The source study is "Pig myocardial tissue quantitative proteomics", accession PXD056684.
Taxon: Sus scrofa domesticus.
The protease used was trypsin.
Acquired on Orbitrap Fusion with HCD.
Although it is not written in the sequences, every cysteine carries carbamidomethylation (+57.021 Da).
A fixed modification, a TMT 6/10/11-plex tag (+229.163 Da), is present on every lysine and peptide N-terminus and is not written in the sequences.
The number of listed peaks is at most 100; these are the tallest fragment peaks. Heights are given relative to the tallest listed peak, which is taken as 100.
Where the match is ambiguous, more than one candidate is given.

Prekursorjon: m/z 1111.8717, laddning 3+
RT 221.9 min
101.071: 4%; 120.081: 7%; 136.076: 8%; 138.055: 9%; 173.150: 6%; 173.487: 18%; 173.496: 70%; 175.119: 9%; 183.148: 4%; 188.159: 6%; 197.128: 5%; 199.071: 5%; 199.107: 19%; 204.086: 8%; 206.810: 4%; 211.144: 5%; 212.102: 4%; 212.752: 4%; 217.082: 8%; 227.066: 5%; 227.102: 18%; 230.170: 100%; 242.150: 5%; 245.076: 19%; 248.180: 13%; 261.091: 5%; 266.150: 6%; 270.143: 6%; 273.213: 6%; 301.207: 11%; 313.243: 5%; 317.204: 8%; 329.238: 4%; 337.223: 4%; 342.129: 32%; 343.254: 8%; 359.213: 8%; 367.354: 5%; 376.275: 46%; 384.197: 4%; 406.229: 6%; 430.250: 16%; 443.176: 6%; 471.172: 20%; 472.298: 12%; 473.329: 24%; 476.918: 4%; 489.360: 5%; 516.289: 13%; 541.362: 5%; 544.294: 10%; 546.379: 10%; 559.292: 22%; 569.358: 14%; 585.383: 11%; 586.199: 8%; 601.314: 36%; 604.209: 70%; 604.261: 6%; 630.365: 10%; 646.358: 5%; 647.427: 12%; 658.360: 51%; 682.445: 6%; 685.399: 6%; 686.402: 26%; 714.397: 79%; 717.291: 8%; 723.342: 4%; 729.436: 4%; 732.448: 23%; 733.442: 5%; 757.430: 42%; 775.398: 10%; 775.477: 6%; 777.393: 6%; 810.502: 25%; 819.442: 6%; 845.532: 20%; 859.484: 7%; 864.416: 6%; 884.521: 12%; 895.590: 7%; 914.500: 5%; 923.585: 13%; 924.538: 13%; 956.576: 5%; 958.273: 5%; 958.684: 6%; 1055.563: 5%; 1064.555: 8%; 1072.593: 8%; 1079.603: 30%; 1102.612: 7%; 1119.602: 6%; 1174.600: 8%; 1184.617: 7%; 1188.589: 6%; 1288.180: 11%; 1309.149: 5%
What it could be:
* EANGLPLMESNCFDPNKIQLPEDED	99%
Modifications: only the fixed ones; Monoisotopic mass: 3332.5947 Da; Cleavages seen: 10 of 24; Protein's organism: Sus scrofa; Measured neutral mass: 3332.593 Da
Fragment ions: y5 at 604.209 | y6 at 717.291 | b1 at 359.213 | b2 at 430.250 | b3 at 544.294 | b4 at 601.314 | b5 at 714.397 | b7 at 924.538 | b9 at 1184.617 | b17(2+) at 1188.589 | b19(2+) at 1309.149 | y2-H2O at 245.076 | y5-H2O at 586.199 | a5 at 686.402 | internal PED at 342.129 | internal PEDE at 471.172 | internal PNK at 569.358 | internal PNKI at 682.445 | internal PNKIQ at 810.502 | internal PNKIQL at 923.585 | Q immonium at 101.071 | F immonium at 120.081 | intact tag at 230.170